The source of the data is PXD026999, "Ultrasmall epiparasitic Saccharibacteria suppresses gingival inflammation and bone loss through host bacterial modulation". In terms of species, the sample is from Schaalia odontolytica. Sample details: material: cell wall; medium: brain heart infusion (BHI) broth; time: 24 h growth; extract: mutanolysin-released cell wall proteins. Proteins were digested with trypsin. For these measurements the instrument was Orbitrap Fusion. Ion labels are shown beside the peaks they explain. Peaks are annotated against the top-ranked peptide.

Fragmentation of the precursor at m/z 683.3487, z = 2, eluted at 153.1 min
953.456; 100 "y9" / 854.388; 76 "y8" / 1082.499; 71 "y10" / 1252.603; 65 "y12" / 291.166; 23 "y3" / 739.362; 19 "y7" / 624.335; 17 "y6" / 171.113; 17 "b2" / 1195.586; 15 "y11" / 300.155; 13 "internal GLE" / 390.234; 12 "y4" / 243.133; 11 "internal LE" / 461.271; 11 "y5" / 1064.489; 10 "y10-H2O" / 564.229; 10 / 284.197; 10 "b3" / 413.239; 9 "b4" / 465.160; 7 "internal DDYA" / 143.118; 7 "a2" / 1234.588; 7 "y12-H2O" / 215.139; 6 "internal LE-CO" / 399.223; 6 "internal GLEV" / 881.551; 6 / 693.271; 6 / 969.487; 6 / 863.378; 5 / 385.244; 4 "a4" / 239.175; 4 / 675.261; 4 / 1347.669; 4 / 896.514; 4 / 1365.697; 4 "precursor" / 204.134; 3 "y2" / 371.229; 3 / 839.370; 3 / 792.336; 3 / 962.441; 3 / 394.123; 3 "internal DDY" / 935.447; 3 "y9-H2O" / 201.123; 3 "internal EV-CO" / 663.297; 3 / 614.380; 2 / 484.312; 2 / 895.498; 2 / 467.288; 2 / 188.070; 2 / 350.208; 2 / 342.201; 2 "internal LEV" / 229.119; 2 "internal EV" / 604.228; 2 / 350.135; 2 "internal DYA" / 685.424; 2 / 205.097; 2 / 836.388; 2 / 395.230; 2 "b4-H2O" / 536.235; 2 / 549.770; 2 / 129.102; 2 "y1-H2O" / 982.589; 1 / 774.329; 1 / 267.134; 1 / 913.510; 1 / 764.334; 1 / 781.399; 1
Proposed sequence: IGLEVDDYAVSGK
Chance of being right: 99%
Formula: C60H96N14O22 | Error: +0.4 ppm | Share of listed intensity explained: 85% | Taxon: Schaalia odontolytica | Measured neutral mass: 1364.683 Da